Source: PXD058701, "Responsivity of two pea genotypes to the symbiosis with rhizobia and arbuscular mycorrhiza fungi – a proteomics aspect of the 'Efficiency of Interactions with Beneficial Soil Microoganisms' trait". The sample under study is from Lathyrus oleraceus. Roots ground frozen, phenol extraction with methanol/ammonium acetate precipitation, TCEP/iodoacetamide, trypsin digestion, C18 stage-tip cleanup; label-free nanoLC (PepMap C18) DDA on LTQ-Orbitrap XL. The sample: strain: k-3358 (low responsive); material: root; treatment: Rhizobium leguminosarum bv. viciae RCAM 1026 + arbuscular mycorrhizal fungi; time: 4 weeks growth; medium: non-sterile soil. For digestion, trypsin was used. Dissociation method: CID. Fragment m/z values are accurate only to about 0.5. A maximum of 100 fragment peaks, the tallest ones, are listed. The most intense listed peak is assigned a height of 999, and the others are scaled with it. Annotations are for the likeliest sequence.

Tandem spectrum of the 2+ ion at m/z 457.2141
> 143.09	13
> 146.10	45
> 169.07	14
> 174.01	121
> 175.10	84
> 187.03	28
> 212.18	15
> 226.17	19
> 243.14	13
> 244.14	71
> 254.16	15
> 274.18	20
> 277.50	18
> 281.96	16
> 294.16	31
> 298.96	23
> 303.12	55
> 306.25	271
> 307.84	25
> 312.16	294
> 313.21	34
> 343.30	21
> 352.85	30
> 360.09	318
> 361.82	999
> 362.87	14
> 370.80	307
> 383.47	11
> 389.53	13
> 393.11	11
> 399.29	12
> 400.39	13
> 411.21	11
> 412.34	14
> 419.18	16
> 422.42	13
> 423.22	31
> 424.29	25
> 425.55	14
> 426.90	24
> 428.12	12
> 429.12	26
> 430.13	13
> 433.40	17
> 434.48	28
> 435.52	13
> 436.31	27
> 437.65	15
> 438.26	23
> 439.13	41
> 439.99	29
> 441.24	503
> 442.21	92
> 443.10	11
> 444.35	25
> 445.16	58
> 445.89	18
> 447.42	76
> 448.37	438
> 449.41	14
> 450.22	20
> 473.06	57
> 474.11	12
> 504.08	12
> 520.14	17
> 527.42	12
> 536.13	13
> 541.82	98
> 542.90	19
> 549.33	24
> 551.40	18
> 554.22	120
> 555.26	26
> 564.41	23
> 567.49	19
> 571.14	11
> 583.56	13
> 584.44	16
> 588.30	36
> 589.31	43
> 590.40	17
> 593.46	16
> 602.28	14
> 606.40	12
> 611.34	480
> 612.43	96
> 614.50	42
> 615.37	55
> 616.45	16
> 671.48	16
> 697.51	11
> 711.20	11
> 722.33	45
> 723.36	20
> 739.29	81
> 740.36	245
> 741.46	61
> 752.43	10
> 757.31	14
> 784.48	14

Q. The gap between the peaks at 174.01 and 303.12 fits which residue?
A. Gap: 129.11 | Match: glutamate (E) | Residue mass: 129.04

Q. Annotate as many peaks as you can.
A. 146.10 (a1); 174.01 (b1); 175.10 (y1); 294.16 (y2-H2O); 303.12 (b2); 306.25 (y5 2+); 312.16 (y2); 360.09 (b3); 361.82 (y6-H2O 2+); 370.80 (y6 2+); 423.22 (y3-H2O); 441.24 (y3); 442.21 (y3 M+1); 445.16 (a4); 448.37 (precursor-H2O 2+); 554.22 (y4); 555.26 (y4 M+1); 611.34 (y5); 612.43 (y5 M+1); 722.33 (y6-H2O); 739.29 (b6); 740.36 (y6); 741.46 (y6 M+1)

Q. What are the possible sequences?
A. [Acetyl]-MEGIEHR
How sure: very high, 99%

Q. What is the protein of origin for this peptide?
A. soluble epoxide hydrolase (KIW84_030577, A0A9D4XN92, Pisum sativum), residues 7 to 13; the same sequence is also encoded elsewhere (other genes: 5).

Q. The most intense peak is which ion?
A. What appears at m/z 361.82 is y6-H2O 2+, namely the last 6 residues (EGIEHR), charge 2+ after loss of water.

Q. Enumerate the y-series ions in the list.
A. y1, y2, y3, y4, y5 and y6.